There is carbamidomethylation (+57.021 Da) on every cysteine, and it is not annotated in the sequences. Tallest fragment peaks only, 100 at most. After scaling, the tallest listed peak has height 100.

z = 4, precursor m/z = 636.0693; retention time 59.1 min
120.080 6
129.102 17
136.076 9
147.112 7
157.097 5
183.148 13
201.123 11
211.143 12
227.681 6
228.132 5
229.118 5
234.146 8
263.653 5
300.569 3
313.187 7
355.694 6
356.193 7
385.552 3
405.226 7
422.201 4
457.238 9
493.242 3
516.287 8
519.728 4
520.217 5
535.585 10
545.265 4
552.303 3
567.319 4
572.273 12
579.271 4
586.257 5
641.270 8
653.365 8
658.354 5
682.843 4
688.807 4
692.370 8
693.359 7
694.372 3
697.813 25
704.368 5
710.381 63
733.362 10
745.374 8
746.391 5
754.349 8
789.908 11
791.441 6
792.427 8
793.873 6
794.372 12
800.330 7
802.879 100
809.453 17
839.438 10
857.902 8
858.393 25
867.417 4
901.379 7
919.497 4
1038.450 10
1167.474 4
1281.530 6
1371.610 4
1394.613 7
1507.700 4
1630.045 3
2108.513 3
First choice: [Carbamyl]-TPKSPVGVQPILNEHTFCAGMSK - fairly high, 90%
PTMs: carbamylation on the N-terminus | Formula: C110H177N31O34S2 | Explained intensity: 75% | Bond coverage: 16 of 22 | Protein match: Haptoglobin (HP, P00738) | Protein positions: 323-345 | Order taken from the database: T1-S4, P5-V6, F17-C18, G20-M21
Assigned peaks: 120.080 [Imm-F] | 129.102 [y1-H2O] | 147.112 [y1] | 157.097 [int. VG] | 183.148 [int. PI-CO] | 211.143 [int. PI] | 228.132 [int. VQ] | 234.146 [y2] | 313.187 [int. PKS] | 355.694 [b7++] | 405.226 [b8++] | 422.201 [y4] | 457.238 [b4] | 493.242 [y5] | 519.728 [y9++] | 535.585 [y14+++] | 641.270 [y11++] | 653.365 [b6] | 688.807 [y12-H2O++] | 692.370 [b7-H2O] | 693.359 [b7-NH3] | 697.813 [y12++] | 704.368 [int. PILNEH] | 710.381 [b7] | 754.349 [y13++] | 791.441 [b8-H2O] | 792.427 [b8-NH3] | 793.873 [y14-H2O++] | 794.372 [y14-NH3++] | 800.330 [y7] | 802.879 [y14++] | 809.453 [b8] | 857.902 [y15-H2O++] | 858.393 [y15-NH3++] | 901.379 [y8] | 919.497 [b9-H2O] | 1038.450 [y9] | 1167.474 [y10] | 1281.530 [y11] | 1394.613 [y12] | 1507.700 [y13]

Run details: The sample under study is from Homo sapiens. Recorded for this sample: material: colon biopsy tissue; clinical group: severe ulcerative colitis; treatment: none (no infliximab history). Enzymatic digestion was performed using trypsin. Which instrument and fragmentation? Orbitrap Exploris 480 and HCD.